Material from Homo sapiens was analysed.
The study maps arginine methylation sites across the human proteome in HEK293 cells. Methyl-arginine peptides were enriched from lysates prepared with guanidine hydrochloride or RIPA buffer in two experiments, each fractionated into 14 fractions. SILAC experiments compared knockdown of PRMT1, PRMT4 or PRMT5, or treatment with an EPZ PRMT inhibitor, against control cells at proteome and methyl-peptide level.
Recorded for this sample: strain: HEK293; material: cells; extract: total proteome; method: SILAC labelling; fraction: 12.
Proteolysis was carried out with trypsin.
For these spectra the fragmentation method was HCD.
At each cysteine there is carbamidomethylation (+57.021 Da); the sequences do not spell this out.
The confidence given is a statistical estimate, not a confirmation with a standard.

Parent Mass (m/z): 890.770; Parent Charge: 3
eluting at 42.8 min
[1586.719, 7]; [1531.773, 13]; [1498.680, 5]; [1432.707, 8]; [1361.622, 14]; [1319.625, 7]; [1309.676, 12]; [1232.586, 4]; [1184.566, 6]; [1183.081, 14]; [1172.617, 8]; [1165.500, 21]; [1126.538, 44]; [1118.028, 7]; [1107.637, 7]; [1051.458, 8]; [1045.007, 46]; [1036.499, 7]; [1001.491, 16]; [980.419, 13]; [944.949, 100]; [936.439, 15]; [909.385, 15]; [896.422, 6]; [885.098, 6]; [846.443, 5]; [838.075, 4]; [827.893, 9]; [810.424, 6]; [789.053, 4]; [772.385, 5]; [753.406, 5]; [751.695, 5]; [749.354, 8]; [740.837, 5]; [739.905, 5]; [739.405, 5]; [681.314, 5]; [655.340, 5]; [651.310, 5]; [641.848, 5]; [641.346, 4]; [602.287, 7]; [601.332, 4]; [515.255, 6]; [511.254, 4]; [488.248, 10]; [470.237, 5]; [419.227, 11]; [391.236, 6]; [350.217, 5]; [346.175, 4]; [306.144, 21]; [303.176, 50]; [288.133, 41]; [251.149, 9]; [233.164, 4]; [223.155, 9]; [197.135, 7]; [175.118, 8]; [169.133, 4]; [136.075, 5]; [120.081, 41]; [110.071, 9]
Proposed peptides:
1. ASFLYSLPHRHPVNAACFSPDGAR (prob. 99%)
Modifications: only the fixed ones; Formula: C119H176N36O33S; Calculated monoisotopic mass: 2669.2921 Da; Bond coverage: 19 of 23; From protein: DNA damage-binding protein 2 (DDB2, Q92466); Protein positions: 279-302; Neutral mass: 2669.288 Da
Peaks accounted for: 175.118 = y1, 303.176 = y3, 515.255 = y5, 602.287 = y6, 749.354 = y7, 909.385 = y8, 980.419 = y9, 1051.458 = y10, 1165.500 = y11, 1361.622 = y13, 681.314 = y13²⁺, 1498.680 = y14, 827.893 = y15²⁺, 896.422 = y16²⁺, 944.949 = y17²⁺, 1001.491 = y18²⁺, 1045.007 = y19²⁺, 1126.538 = y20²⁺, 1183.081 = y21²⁺, 789.053 = y21³⁺, 838.075 = y22³⁺, 306.144 = b3, 419.227 = b4, 1172.617 = b10, 1309.676 = b11, 655.340 = b11²⁺, 753.406 = b13²⁺, 810.424 = b14²⁺, 1184.566 = b21²⁺, 740.837 = y14-H2O²⁺, 936.439 = y17-NH3²⁺, 1036.499 = y19-NH3²⁺, 288.133 = b3-H2O, 651.310 = b6-H2O, 885.098 = precursor-NH3³⁺, 511.254 = internal-SFLY, 110.071 = imm. H, 120.081 = imm. F, 136.075 = imm. Y